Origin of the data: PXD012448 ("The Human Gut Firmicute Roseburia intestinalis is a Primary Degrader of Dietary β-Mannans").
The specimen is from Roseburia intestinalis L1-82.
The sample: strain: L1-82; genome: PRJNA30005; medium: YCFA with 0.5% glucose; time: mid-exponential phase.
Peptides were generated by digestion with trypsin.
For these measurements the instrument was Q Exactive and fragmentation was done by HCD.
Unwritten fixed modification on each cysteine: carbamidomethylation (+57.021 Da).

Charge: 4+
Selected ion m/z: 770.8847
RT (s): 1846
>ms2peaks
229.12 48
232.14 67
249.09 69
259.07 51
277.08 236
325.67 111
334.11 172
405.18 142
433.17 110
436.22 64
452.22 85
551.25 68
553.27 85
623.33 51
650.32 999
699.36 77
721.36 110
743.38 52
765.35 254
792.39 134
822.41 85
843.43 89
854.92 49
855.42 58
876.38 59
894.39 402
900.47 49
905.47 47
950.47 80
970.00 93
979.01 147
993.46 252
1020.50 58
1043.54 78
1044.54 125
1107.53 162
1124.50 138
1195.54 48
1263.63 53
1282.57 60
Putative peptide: LREYHTENKNTVTVLSAMVEDPTGYGR
Reliability: high, 99%
Modified residues: none; Molecular formula: C132H210N38O45S; Calculated mass: 3079.5033 Da; Error: +2.1 ppm; Share of listed intensity explained: 64%; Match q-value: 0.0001; Precursor neutral mass: 3079.510 Da
Ion assignments: 650.32 (y6), 894.39 (y8), 765.35 (y7), 993.46 (y9), 979.01 (b17^2), 1124.50 (y10), 1044.54 (b18^2), 325.67 (y6^2), 970.00 (b17-H2O^2), 843.43 (b14^2), 452.22 (y4), 553.27 (y5), 950.47 (b25^3), 699.36 (b5), 232.14 (y2), 1282.57 (y12), 876.38 (y8-H2O), 743.38 (b12^2), 1195.54 (y11), 229.12 (VE internal)
Another precursor seems to contribute: M[Oxidation]EGVSDIAGIDAAM[Oxidation]K (2+), giving 277.08 (b2), 334.11 (b3), 433.17 (b4), 436.22 (y4), 551.25 (y5), 721.36 (y7), 792.39 (y8), 905.47 (y9), 1020.50 (y10), 1107.53 (y11), 1263.63 (y13)